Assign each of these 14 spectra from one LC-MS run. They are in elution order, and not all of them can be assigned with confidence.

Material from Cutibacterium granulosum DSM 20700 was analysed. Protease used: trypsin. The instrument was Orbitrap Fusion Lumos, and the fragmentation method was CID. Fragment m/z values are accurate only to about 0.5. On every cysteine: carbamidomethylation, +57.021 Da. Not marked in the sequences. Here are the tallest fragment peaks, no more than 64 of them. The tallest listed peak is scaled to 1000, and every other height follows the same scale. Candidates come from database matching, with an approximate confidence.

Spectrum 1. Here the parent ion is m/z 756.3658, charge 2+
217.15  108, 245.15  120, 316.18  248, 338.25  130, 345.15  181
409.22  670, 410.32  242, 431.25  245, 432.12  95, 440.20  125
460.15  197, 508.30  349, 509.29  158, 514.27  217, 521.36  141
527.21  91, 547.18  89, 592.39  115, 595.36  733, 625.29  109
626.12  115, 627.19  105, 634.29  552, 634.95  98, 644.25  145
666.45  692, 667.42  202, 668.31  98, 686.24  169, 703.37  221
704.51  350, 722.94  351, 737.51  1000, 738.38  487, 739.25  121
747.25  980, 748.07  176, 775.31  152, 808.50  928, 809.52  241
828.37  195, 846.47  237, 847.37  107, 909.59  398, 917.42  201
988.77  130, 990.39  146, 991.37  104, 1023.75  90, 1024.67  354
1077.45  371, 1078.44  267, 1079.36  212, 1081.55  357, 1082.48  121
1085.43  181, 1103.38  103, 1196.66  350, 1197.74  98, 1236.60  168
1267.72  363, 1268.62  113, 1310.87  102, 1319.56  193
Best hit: MIADGN[+0.9840]TAAASVAYR
Match confidence: confident, 98%
Peak labels:
217.15,a2
245.15,b2
316.18,b3
338.25,y2
409.22,y3
410.32,y3+i
431.25,b4
432.12,b4+i
508.30,y4
509.29,y4+i
595.36,y5
634.29,y13(2+)
666.45,y6
667.42,y6+i
704.51,b7
737.51,y7
738.38,y7+i
747.25,parent-18(2+)
775.31,b8
808.50,y8
809.52,y8+i
828.37,b9-18
846.47,b9
847.37,b9+i
909.59,y9
917.42,b10
1024.67,y10
1081.55,y11
1082.48,y11+i
1196.66,y12
1197.74,y12+i
1267.72,y13
1268.62,y13+i

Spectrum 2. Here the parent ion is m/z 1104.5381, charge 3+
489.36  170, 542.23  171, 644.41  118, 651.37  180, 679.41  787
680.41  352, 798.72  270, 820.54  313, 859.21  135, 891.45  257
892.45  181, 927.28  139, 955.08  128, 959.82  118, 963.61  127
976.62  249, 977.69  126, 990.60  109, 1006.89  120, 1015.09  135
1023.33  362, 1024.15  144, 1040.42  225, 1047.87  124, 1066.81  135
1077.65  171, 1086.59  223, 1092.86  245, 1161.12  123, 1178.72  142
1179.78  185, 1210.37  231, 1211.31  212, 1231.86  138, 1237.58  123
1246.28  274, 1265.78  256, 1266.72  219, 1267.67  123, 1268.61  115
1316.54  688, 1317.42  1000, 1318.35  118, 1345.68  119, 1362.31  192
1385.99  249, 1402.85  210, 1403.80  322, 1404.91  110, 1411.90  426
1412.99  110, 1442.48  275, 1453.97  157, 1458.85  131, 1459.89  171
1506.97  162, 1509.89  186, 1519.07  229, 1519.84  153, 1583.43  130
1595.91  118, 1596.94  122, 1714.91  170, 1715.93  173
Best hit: no peptide assigned

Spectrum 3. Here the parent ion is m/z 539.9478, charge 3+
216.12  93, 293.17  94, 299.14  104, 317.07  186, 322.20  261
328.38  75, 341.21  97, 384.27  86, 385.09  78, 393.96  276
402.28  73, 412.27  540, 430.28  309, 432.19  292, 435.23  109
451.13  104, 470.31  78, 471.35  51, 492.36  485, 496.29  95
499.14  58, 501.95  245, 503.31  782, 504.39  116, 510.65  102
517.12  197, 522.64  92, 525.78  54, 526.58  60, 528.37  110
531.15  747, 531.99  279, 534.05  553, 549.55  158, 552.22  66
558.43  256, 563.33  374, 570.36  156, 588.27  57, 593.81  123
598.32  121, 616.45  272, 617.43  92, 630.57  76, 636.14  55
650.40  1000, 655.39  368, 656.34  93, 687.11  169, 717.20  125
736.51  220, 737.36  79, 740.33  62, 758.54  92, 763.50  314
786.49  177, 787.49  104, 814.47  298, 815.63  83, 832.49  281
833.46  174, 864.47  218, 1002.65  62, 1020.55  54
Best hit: RALEQGMN[+0.9840]TLADAVK
Match confidence: confident, 99%
Peak labels:
299.14,y3-18
317.07,y3
328.38,b6(2+)
341.21,b3
393.96,b7(2+)
432.19,y4
451.13,b8(2+)
470.31,b4
501.95,b9(2+) or y10-18(2+)
503.31,y5
504.39,y5+i
510.65,y10(2+)
534.05,parent-18(3+)
549.55,b10-18(2+)
558.43,b10(2+)
570.36,a5
593.81,b11(2+)
598.32,b5
616.45,y6
617.43,y6+i
630.57,y12-18(2+)
655.39,b6
656.34,b6+i
687.11,b13(2+) or y13-18(2+)
736.51,b14(2+)
786.49,b7
787.49,b7+i
832.49,y8
833.46,y8+i
1020.55,y10

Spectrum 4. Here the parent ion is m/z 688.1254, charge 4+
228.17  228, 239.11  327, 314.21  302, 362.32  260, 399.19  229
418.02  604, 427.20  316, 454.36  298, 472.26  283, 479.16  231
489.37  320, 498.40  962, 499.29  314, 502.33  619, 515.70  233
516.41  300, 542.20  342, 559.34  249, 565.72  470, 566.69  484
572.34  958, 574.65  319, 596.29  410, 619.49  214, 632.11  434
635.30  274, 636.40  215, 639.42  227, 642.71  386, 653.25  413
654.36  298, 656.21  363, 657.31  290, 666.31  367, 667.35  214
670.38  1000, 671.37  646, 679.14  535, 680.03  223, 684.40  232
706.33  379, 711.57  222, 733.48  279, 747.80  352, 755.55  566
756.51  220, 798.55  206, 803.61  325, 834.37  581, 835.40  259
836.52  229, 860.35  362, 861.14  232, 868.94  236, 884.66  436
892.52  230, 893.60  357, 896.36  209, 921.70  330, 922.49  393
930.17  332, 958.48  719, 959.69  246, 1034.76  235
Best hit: THMQHAQPVLLAHHLAAHAWPLIR selected as M+1
Match confidence: confident, 98%
Peak labels:
239.11,b2
418.02,b7(2+)
498.40,y4
499.29,y4+i
515.70,b9(2+)
572.34,b10(2+) or b15(3+)
596.29,b16(3+)
635.30,b5
639.42,y17(3+)
684.40,y5
706.33,b6
711.57,y12(2+)
755.55,y6
756.51,y6+i
803.61,y14(2+)
834.37,b7
835.40,b7+i
860.35,y15(2+)
892.52,y7
893.60,b16(2+)
958.48,y17(2+)
1034.76,y9

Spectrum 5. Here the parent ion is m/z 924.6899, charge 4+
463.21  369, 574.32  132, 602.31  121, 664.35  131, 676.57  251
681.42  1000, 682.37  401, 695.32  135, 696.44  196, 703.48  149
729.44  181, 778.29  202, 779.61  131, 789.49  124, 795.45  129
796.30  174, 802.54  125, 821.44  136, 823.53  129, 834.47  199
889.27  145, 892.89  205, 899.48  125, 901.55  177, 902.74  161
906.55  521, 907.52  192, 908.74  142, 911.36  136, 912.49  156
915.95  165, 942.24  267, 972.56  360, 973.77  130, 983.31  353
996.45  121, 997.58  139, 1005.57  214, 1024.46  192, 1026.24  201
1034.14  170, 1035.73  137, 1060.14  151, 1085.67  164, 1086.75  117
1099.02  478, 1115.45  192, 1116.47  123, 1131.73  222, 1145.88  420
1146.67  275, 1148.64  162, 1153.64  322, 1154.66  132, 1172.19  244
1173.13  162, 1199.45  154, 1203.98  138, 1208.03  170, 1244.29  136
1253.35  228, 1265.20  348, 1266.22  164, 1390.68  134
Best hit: VHLDDDVTEAANAFEGQSFGPGHHPLRDPHN[+0.9840]WK selected as M+1
Match confidence: tentative, 50%
Other contenders: VHLDDDVTEAANAFEGQSFGPGHHPLRDPHNWK selected as M+2 [doubtful, 35%]
Either deamidation, or the instrument picked a heavier isotope.
Peak labels, assuming the first:
664.35,y5-18
676.57,b13(2+)
695.32,b6
942.24,y16(2+)
1024.46,b9
1099.02,y19(2+)
1153.64,y31(3+)
1208.03,y21(2+)
1265.20,y22(2+)

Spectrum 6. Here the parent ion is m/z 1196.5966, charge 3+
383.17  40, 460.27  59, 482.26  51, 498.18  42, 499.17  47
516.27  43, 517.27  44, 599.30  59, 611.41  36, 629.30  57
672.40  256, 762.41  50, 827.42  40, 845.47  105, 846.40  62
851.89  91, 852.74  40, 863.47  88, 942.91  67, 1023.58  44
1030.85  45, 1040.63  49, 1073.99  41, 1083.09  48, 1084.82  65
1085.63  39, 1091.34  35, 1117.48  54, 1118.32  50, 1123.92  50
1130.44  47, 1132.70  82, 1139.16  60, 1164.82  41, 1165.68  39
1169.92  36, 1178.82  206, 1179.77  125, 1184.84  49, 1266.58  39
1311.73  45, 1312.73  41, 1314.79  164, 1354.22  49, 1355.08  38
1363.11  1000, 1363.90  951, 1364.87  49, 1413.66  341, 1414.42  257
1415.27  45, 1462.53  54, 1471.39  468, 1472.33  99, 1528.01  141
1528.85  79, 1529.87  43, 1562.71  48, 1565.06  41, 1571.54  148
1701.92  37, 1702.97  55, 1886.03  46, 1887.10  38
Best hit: unknown

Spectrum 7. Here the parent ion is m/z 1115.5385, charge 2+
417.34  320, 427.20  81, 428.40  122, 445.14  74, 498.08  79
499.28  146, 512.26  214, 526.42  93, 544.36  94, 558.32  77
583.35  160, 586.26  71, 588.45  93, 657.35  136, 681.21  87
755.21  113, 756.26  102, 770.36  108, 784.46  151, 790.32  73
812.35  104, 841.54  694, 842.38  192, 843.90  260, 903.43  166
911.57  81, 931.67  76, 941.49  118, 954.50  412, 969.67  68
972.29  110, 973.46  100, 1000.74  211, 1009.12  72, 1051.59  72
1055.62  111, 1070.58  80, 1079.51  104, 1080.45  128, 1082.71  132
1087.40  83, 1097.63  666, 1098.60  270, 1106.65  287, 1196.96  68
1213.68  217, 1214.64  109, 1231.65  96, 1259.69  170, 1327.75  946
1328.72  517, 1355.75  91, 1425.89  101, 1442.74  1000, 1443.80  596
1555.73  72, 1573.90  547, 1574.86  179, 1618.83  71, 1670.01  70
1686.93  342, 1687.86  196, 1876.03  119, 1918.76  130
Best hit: VDESILMN[+0.9840]NVCIGSNATVHR
Match confidence: fairly confident, 90%
Other contenders: VDESILMNN[+0.9840]VCIGSNATVHR [doubtful, 10%]
The fragments leave the site open.
Peak labels, assuming the first:
512.26,y4
526.42,b5-18
544.36,b5
583.35,y5
657.35,b6
770.36,b7-18
784.46,y7
841.54,y8
842.38,y8+i
843.90,y15(2+)
903.43,b8
954.50,y9
1106.65,parent-18(2+)
1213.68,y11
1214.64,y11+i
1327.75,y12
1328.72,y12+i
1442.74,y13
1443.80,y13+i
1555.73,y14-18
1573.90,y14
1574.86,y14+i
1686.93,y15
1687.86,y15+i

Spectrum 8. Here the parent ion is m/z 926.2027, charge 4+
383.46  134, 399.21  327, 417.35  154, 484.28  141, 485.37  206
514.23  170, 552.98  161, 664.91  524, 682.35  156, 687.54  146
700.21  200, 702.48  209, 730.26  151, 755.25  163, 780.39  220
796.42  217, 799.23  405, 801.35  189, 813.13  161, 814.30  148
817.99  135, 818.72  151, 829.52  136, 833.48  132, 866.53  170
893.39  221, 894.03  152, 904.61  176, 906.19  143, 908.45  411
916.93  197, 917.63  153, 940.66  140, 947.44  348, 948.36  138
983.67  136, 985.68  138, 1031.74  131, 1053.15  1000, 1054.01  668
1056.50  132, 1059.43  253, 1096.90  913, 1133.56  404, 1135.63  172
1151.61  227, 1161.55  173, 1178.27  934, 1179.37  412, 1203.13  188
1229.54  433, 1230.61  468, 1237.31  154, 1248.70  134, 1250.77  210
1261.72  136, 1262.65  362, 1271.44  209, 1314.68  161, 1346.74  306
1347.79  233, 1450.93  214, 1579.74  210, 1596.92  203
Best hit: EVMGIDDSVDVSVYSPQAPLGGAVVGHHTGETVSYK selected as M+1
Match confidence: fairly confident, 85%
Peak labels:
399.21,b4-18
417.35,b4
702.48,y21(3+)
940.66,y19(2+)
1053.15,y21(2+)
1096.90,y22(2+)
1135.63,b23-18(2+)
1178.27,y23(2+)
1229.54,b12-18
1271.44,y25(2+)
1314.68,y12
1346.74,b13
1347.79,b13+i
1450.93,b29-18(2+)

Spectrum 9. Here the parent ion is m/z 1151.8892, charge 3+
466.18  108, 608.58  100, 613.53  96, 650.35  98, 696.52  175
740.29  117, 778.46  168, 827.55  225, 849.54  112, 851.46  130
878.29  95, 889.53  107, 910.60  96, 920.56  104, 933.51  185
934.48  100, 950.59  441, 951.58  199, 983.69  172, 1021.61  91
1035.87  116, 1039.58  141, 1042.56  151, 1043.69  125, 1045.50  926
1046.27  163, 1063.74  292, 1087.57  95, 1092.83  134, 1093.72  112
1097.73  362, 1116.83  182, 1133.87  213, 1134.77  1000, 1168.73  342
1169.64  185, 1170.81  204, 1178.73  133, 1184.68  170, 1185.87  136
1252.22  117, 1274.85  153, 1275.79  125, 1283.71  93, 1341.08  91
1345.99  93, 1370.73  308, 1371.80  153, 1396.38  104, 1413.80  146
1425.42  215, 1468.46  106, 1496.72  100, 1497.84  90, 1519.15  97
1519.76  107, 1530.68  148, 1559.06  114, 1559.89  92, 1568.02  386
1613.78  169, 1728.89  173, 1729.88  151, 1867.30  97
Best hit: unassigned

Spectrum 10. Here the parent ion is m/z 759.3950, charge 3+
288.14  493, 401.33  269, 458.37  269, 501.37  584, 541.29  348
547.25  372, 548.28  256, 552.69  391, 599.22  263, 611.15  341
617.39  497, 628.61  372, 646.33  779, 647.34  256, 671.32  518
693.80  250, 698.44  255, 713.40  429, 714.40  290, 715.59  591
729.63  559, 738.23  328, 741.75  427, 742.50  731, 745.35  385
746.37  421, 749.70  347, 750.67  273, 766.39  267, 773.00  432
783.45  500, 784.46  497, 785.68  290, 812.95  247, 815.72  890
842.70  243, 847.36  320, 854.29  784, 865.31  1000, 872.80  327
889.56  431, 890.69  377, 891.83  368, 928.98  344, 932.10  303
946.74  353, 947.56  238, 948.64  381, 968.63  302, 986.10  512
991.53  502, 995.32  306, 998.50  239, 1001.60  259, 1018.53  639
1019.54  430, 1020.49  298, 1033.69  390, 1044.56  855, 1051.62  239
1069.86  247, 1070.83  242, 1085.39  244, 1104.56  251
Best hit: HVVDPAKWDGVQ[+0.9840]VVVVGDGEVA
Match confidence: doubtful, 20%
Other contenders: HVVDPAKWDGVQVVVVGDGEVA selected as M+1 [doubtful, 5%]
Either deamidation, or the instrument picked a heavier isotope.
Peak labels, assuming the first:
547.25,y6
646.33,y7
647.34,y7+i
745.35,y8
766.39,b14(2+)
865.31,y17(2+) or b16(2+)
1044.56,b20(2+)
1069.86,y21(2+)

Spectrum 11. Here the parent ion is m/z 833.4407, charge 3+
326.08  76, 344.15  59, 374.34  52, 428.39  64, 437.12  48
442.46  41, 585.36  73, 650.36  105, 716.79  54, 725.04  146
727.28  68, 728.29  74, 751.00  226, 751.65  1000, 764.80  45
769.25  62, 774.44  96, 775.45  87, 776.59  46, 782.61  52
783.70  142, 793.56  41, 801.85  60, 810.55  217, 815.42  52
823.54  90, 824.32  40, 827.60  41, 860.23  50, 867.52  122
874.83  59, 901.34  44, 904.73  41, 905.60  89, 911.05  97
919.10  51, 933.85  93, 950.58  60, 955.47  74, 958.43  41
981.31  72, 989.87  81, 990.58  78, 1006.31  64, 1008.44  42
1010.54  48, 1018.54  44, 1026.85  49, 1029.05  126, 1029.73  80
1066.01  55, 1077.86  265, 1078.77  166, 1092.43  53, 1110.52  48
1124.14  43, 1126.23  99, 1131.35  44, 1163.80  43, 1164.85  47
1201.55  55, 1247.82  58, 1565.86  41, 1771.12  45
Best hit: DMPPPVLISDPAVLAALCEHVPR selected as M+1
Match confidence: leaning, 75%
Peak labels:
326.08,b3-18
344.15,b3
774.44,y14(2+)
950.58,b9
1029.05,y19(2+)
1077.86,y20(2+)
1126.23,y21(2+)

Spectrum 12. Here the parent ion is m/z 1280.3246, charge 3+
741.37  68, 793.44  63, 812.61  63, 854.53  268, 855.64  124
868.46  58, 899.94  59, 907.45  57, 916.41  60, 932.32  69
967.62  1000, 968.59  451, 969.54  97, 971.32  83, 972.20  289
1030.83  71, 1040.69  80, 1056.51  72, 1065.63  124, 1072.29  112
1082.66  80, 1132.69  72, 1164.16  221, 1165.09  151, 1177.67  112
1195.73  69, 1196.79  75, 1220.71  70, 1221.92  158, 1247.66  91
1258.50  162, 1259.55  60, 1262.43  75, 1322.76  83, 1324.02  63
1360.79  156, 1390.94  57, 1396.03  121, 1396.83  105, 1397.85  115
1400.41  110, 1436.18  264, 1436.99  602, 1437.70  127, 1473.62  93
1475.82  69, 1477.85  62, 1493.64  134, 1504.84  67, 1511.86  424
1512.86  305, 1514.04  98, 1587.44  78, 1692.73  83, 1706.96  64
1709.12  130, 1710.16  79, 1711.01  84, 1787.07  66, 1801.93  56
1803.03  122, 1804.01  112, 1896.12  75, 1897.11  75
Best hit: unknown

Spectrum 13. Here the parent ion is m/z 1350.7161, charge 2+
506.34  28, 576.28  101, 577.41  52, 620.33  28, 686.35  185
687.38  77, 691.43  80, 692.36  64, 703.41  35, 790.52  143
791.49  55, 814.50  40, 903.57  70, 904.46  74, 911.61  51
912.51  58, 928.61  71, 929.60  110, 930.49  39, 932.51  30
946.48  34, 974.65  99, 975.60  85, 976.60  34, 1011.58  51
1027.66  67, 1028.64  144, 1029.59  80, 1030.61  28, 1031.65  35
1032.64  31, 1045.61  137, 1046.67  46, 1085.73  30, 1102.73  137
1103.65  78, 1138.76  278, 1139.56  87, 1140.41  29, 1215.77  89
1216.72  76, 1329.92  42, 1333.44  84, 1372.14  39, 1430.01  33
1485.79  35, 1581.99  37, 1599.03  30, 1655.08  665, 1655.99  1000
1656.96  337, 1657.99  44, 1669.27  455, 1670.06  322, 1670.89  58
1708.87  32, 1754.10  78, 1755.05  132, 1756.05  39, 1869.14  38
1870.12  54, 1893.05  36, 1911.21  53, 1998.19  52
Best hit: QLLANYQDVPQ[+0.9840]TLIQAIVDSNTVR
Match confidence: leaning, 80%
Peak labels:
576.28,y5
686.35,b6-17
687.38,b6-17+i
691.43,y6
703.41,b6
790.52,y7
791.49,y7+i
814.50,b7-17
903.57,y8
928.61,b8-18
929.60,b8-17
930.49,b8-17+i
946.48,b8
974.65,y9
1027.66,b9-18
1028.64,b9-17
1029.59,b9-17+i
1045.61,b9
1046.67,b9+i
1085.73,y10-17
1102.73,y10
1103.65,y10+i
1215.77,y11
1216.72,y11+i
1430.01,y13
1485.79,b13
1581.99,b14-17
1599.03,b14
1655.99,y15
1656.96,y15+i
1755.05,y16
1756.05,y16+i
1870.12,y17
1893.05,b17-18
1911.21,b17
1998.19,y18

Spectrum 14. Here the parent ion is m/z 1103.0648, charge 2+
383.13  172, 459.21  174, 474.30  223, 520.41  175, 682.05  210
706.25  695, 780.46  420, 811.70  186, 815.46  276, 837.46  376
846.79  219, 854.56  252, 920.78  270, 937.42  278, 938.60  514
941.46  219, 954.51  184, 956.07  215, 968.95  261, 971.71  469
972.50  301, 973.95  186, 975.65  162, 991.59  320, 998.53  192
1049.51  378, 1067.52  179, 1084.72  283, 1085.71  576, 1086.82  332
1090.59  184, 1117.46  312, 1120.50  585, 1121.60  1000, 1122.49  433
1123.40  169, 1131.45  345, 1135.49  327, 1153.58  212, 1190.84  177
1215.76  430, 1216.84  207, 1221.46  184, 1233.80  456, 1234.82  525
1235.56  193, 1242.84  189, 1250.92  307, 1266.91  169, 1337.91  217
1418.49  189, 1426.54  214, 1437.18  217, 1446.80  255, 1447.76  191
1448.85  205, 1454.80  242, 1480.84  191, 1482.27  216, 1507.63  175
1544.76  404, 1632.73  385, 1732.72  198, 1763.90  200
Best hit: SDIMIVVGGVIPTQ[+0.9840]DFDELR
Match confidence: doubtful, 35%
Peak labels:
815.46,b8
854.56,b9-18
971.71,b10
1084.72,b11
1121.60,y9
1122.49,y9+i
1234.82,y10